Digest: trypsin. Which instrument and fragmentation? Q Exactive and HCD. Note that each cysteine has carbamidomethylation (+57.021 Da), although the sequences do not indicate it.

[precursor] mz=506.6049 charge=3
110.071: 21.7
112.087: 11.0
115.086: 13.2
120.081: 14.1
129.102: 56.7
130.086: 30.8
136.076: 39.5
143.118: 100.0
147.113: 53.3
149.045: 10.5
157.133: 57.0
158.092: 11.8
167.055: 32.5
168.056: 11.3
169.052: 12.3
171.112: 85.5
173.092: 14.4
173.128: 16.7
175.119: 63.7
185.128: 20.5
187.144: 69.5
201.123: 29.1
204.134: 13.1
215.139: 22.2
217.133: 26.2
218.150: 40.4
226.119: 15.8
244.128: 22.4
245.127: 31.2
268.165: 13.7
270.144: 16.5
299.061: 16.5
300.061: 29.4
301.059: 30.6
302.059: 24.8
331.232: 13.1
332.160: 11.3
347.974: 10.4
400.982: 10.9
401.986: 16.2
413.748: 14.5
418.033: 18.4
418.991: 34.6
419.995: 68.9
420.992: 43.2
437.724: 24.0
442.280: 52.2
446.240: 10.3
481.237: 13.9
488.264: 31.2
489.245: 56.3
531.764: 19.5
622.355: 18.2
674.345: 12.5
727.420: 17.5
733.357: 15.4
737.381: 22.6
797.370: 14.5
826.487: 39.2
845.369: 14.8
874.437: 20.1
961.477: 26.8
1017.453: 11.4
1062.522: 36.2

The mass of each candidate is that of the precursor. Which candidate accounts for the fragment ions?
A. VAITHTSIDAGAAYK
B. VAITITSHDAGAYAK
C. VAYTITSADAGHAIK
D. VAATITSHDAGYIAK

Candidate D, VAATITSHDAGYIAK. Count the b and y ions that match: 3 for A, 4 for B, 4 for C and 13 for D.

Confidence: high
Fragment assignments: 110.071 (H immonium), 129.102 (y(1)-H2O+), 130.086 (y(1)-NH3+), 136.076 (Y immonium), 143.118 (a(2)+), 147.113 (y(1)+), 171.112 (b(2)+), 201.123 (y(2)-NH3+), 218.150 (y(2)+), 226.119 (AAT-H2O internal), 244.128 (AAT internal), 331.232 (y(3)+), 437.724 (y(8)++), 481.237 (y(9)++), 531.764 (y(10)++), 622.355 (y(6)+), 674.345 (y(13)++), 737.381 (y(7)+), 874.437 (y(8)+), 961.477 (y(9)+), 1062.522 (y(10)+)